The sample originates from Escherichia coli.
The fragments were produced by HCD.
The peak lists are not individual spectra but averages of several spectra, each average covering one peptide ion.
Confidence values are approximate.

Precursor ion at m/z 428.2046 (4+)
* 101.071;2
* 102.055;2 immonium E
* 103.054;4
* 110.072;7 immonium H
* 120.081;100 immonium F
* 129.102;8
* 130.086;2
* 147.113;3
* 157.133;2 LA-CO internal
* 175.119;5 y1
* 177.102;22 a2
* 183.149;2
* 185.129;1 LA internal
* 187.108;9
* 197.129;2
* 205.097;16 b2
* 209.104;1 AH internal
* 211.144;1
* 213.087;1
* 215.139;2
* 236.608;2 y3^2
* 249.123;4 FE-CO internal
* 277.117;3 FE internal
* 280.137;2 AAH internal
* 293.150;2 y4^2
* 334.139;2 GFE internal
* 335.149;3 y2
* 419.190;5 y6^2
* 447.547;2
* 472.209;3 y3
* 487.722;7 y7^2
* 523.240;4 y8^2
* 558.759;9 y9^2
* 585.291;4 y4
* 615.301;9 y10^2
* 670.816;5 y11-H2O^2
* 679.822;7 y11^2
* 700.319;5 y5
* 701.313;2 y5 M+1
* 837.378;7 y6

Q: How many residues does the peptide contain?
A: 14 residues.

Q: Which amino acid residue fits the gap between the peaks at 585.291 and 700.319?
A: Taking the difference yields 115.028, in agreement with aspartate (D), residue mass 115.027.

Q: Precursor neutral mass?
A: It is 1708.789 Da, since (m/z − 1.00728) × 4 gives that value.

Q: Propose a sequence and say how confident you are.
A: {"FGFELAAHHDLHC[+57.0215]R": "99%"}